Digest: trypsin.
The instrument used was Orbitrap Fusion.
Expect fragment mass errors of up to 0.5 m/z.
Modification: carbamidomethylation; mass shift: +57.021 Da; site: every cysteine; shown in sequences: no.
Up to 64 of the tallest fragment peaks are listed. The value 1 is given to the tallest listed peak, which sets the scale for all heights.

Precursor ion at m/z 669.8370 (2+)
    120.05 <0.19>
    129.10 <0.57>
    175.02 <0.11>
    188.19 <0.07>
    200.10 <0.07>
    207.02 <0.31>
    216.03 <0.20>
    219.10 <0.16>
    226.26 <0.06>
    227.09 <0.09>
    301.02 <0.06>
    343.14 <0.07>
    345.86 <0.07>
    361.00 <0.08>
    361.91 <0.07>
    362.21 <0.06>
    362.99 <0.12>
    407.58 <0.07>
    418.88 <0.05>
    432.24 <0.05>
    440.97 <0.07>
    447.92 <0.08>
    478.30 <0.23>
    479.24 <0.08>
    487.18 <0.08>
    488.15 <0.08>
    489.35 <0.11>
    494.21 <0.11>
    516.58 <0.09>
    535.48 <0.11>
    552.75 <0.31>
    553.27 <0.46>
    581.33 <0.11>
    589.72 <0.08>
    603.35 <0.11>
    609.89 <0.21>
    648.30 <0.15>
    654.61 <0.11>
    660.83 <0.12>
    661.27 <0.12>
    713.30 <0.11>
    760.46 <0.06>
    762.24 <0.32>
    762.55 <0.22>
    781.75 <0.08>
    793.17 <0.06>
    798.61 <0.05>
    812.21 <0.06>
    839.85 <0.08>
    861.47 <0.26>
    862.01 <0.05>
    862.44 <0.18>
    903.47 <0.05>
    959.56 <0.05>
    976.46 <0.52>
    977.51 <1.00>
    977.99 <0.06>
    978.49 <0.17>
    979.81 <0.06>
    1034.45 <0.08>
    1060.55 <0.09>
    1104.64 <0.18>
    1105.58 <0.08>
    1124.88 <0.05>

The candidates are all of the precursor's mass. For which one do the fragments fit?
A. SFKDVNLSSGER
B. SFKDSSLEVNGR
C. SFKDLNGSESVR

SFKDVNLSSGER, listed as A. Matches (b and y ions) = 15 for A, 9 for B and 11 for C.

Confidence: near certain
Marked peaks: 120.05 -> imm(F), 175.02 -> y1, 207.02 -> a2, 343.14 -> y3-H2O, 361.00 -> y3, 362.99 -> b3, 478.30 -> b4, 479.24 -> b4 isotope, 535.48 -> y5, 553.27 -> y10++, 648.30 -> y6, 660.83 -> precursor-H2O++, 762.24 -> y7, 861.47 -> y8, 959.56 -> y9-NH3, 976.46 -> y9, 1104.64 -> y10, 1105.58 -> y10 isotope